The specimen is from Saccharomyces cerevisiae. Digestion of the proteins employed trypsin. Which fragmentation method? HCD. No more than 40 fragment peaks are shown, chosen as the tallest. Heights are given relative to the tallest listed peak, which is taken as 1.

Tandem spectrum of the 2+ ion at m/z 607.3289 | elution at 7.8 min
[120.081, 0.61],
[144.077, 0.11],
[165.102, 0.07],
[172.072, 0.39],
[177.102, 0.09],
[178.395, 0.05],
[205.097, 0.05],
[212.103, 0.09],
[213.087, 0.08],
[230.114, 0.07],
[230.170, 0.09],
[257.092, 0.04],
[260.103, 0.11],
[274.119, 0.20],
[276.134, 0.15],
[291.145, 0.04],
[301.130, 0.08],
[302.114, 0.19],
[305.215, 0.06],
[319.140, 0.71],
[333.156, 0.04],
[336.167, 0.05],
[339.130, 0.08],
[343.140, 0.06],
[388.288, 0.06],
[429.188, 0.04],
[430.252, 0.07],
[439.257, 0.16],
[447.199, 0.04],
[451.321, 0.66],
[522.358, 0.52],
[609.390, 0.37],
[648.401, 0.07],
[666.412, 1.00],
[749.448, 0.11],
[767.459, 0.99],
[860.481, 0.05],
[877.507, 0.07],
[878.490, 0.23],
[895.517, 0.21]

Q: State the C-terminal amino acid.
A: K, lysine.

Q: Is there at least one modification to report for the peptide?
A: Yes. Modification(s): a TMTpro tag on K9.

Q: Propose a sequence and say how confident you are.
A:
* NGFQTGSAK(+304.21), probability 99%

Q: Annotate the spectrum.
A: 666.412 [y(4)]; 767.459 [y(5)]; 319.140 [b(3)]; 451.321 [y(1)]; 120.081 [immonium F]; 522.358 [y(2)]; 172.072 [b(2)]; 609.390 [y(3)]; 878.490 [y(6)-NH3]; 895.517 [y(6)]; 302.114 [b(3)-NH3]; 439.257 [y(6)-H2O^2]; 276.134 [internal FQ]; 144.077 [a(2)]; 749.448 [y(5)-H2O]; 212.103 [internal QT-H2O]; 177.102 [internal GF-CO]; 301.130 [b(3)-H2O]; 877.507 [y(6)-H2O]; 648.401 [y(4)-H2O]; 230.114 [internal QT]; 305.215 [intact tag]; 205.097 [internal GF]; 333.156 [internal GFQ]; 429.188 [b(4)-H2O]; 447.199 [b(4)]; 291.145 [a(3)]